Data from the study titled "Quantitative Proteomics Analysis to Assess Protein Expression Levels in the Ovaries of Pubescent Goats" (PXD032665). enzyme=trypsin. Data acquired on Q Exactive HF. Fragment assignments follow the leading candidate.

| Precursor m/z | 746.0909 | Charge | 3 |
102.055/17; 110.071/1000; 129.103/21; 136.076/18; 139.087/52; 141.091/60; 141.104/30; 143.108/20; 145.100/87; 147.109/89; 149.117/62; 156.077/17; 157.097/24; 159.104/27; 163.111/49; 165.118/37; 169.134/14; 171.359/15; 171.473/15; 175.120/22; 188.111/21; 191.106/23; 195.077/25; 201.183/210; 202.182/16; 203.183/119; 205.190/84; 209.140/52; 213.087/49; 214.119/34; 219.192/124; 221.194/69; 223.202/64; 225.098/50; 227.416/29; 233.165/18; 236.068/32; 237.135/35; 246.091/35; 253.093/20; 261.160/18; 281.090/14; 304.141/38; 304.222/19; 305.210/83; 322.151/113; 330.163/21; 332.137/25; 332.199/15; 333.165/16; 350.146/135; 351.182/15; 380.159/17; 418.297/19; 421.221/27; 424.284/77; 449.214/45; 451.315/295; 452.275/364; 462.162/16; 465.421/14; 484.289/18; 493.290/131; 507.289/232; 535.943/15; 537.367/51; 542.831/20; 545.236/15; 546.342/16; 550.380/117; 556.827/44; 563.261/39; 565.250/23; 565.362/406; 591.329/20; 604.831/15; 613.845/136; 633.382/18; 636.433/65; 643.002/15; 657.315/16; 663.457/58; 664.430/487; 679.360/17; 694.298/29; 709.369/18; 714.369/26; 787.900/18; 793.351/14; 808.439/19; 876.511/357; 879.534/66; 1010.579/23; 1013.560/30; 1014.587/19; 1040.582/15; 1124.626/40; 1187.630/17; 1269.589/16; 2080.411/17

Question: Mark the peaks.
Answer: immonium E at 102.06, immonium H at 110.07, int HV-CO at 209.14, int PD at 213.09, int VN at 214.12, int DH-CO at 225.10, int HV at 237.14, int NM at 246.09, int DH at 253.09, whole tag at 305.21, int SEL at 330.16, int PDH at 350.15, a1 at 424.28, int VPDH at 449.21, y1 at 451.32, b1 at 452.28, int NMSE at 462.16, b6 2+ at 507.29, a2 at 537.37, y2 at 550.38, b7 2+ at 556.83, b2 at 565.36, b8-H2O 2+ at 604.83, b8 2+ at 613.85, a3 at 636.43, y3 at 663.46, b3 at 664.43, b9 2+ at 679.36, b10-NH3 2+ at 714.37, b5 at 876.51, y5 at 879.53, y6 at 1010.58, b6 at 1013.56, y7 at 1124.63

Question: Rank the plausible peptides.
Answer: [iTRAQ8plex]-FLVPDHVNMSELVK[iTRAQ8plex] - 99%

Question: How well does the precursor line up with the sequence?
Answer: Calculated m/z: 746.0922; error: -1.7 ppm.

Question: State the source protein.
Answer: Microtubule associated protein 1 light chain 3 alpha (MAP1LC3A, A0A8C2RAG1), residues 106 to 119.

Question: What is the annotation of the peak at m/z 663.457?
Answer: Ion: y3. m/z: 663.457. Corresponds to the last 3 residues (LVK), charge 1+.